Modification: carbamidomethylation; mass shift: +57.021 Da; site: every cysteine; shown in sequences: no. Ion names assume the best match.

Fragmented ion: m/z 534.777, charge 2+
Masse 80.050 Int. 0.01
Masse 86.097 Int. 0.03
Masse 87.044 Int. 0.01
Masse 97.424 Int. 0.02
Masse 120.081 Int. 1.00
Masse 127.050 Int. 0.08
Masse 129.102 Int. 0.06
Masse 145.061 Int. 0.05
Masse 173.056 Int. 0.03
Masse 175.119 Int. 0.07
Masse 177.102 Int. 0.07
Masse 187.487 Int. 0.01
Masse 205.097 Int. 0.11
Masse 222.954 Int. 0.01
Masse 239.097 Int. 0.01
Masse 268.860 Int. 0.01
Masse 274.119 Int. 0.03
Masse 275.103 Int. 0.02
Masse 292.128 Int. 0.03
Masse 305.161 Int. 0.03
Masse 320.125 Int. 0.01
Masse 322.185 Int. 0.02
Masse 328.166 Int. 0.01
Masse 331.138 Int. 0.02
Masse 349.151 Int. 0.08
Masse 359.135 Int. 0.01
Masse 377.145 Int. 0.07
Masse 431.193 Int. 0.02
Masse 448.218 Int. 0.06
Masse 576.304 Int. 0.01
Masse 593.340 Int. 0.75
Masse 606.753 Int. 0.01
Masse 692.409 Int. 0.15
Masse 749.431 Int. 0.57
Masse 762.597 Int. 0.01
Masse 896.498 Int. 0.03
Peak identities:
120.081: imm. F
593.340: y5
749.431: y7
692.409: y6
205.097: internal GF
349.151: a4
177.102: internal GF-CO
175.119: y1
377.145: b4
145.061: a2
292.128: a3
86.097: imm. L/I
173.056: b2
305.161: y2-NH3
896.498: y8
322.185: y2
359.135: b4-H2O
320.125: b3
Possible sequences:
1. N[Deamidated]GFGVGTIFR (98%)
Chemical formula: C49H73N13O14; Monoisotopic mass: 1067.5400 Da; Share of listed intensity explained: 88%; Cleavages seen: 6 of 9; Source protein: Putative polyketide cyclase/dehydrase (NVIE_027600, A0A060HUD3); Protein positions: 46-55; Species: Nitrososphaera viennensis; Measured neutral mass: 1067.539 Da; Order not fixed by the main ion series: N1-G2, G6-I8

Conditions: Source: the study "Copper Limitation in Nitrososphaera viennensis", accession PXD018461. The sample comes from Nitrososphaera viennensis EN76. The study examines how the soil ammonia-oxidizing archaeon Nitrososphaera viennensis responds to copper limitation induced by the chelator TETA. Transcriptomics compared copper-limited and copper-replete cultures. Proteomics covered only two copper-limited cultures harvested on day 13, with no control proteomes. Conditions of this sample: strain: EN76; material: cells; treatment: copper limitation (TETA chelator); time: 13 days; extract: TRIzol protein extract. Digestion was done with trypsin. The instrument in this experiment was Q Exactive Plus. Fragment m/z values are singly charged equivalents where a charge could be assigned, and as recorded otherwise.